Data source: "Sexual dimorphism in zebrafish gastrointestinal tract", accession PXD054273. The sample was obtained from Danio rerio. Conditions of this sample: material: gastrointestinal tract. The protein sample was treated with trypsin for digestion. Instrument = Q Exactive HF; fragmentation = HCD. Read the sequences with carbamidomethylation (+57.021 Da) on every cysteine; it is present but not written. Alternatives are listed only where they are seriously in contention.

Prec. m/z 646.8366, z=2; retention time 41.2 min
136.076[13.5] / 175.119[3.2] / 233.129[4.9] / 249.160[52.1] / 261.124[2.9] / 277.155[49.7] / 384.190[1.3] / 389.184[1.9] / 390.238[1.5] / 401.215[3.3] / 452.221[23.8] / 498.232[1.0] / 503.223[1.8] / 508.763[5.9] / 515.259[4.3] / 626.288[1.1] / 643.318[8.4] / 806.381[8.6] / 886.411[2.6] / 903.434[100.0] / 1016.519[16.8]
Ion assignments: y1 +R = 175.119, y3 +PE = 401.215, y4 +N = 515.259, y5 +Q = 643.318, y6 +Y = 806.381, y7 +P = 903.434, y7++ = 452.221, y8 +I = 1016.519, y8++ = 508.763, b2 +YI = 277.155, b3 +I = 390.238, y3-NH3 = 384.190, y4-NH3 = 498.232, y5-NH3 = 626.288, y7-NH3 = 886.411, a2 = 249.160, internal PY-CO = 233.129, internal PY = 261.124, internal PYQ = 389.184, internal PYQN = 503.223, immonium Y = 136.076
Candidate sequences:
- YIIPYQNPER	almost certain
Chemical formula: C60H89N15O17 | Precursor mass error: +2.0 ppm | Explained intensity: 100% | Bond coverage: 7 of 9 | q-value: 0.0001 | Source protein: Sucrase-isomaltase, intestinal (si, A0AC58HWA7) | Taxon: Danio rerio | Residues the ladder does not order: Y1-I2, P8-E9